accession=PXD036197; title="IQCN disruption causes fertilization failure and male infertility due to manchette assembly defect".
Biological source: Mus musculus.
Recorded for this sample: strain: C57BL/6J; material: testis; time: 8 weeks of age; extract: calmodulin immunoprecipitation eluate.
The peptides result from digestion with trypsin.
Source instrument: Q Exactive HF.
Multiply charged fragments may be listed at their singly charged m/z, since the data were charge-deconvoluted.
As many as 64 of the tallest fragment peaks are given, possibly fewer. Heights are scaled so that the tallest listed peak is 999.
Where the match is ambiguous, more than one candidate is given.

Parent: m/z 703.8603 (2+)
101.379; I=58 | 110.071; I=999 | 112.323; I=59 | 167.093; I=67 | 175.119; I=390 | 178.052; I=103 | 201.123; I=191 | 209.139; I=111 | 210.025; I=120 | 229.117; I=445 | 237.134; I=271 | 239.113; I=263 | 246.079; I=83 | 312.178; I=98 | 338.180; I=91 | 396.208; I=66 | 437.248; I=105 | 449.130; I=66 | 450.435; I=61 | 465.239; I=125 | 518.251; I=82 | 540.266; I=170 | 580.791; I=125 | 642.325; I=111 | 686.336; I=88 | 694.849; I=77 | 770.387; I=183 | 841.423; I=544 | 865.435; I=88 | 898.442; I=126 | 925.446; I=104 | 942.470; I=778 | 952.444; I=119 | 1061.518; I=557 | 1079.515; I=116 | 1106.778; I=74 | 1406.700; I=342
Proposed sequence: VEVHTAQTQTHR - 0.99
Modified residues: none
Elemental formula: C58H95N21O20
Calculated mass: 1405.7062 Da
Mass error: -0.1 ppm
Precursor neutral mass: 1405.706 Da
Termini: one end was not made by the enzyme
Peak assignments: y1 = 175.119, y2 = 312.178, y5 = 642.325, y6 = 770.387, y7 = 841.423, y8 = 942.470, y9 = 1079.515, y9++ = 540.266, b2 = 229.117, b4 = 465.239, y8-NH3 = 925.446, y9-H2O = 1061.518, y10-H2O++ = 580.791, a2 = 201.123, a4 = 437.248, parent-H2O++ = 694.849, parent = 1406.700, int(VH-CO) = 209.139, int(VH) = 237.134, int(HT) = 239.113, int(VHT) = 338.180, immonium H = 110.071